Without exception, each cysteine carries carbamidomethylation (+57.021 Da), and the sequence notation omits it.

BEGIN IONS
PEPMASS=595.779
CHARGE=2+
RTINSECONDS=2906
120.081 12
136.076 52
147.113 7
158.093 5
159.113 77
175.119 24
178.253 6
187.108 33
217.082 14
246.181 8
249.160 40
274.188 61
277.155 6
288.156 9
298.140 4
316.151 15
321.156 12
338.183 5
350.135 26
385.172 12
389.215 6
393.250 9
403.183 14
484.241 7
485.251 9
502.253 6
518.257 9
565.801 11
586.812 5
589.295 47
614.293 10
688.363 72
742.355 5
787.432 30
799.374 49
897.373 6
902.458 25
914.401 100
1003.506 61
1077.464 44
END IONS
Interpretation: IYDGQEFYR (99%)
Share of listed intensity explained: 40%
Bonds covered: 8 of 8
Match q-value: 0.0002
Observed mass: 1189.543 Da
Termini: one end was not made by the enzyme
Fragment annotation:
- 175.119: y1+ +R
- 338.183: y2+ +Y
- 485.251: y3+ +F
- 614.293: y4+ +E
- 742.355: y5+ +Q
- 799.374: y6+ +G
- 914.401: y7+ +D
- 1077.464: y8+ +Y
- 277.155: b2+ +IY
- 158.093: y1-NH3+
- 321.156: y2-NH3+
- 897.373: y7-NH3+
- 249.160: a2+
- 120.081: immonium F
- 136.076: immonium Y

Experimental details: The analysed material came from Moorella thermoacetica ATCC 39073. Sample conditions: strain: ATCC 39073. Proteins were proteolysed with trypsin. Acquisition: HCD on Orbitrap Fusion Lumos.